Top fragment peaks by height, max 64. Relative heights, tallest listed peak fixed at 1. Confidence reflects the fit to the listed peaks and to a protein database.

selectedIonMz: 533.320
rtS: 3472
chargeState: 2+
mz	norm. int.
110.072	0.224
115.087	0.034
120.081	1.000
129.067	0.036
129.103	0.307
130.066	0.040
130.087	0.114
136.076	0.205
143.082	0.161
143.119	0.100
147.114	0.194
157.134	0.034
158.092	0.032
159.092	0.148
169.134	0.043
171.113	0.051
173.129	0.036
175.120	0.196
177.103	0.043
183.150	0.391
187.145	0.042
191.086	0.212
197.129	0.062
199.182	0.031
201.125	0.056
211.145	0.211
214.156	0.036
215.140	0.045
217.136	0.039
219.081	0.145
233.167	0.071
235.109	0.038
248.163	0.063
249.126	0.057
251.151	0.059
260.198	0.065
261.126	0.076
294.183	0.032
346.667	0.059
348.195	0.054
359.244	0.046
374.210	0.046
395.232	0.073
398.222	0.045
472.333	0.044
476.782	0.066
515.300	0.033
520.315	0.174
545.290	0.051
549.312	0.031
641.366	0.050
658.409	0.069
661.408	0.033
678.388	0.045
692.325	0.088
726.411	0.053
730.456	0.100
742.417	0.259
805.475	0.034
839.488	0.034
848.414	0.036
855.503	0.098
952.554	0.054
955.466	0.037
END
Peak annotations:
147.114: y1 +K
248.163: y2 +T
395.232: y3 +F
641.366: y5 +FV
742.417: y6 +T
855.503: y7 +I
952.554: y8 +P
476.782: y8(2+)
211.145: b2 +IP
129.103: y1-18
130.087: y1-17
183.150: a2
348.195: internal-TFV
120.081: Imm-F
Suggested sequence: IPITFVFTK
Match confidence: 0.99
Other candidates: none close
Modifications: none; Chemical formula: C54H84N10O12; Calculated monoisotopic mass: 1064.6270 Da; Stretches of unproven order: F5-V6

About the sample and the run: The proteins underwent trypsin digestion. Fragmentation technique: HCD.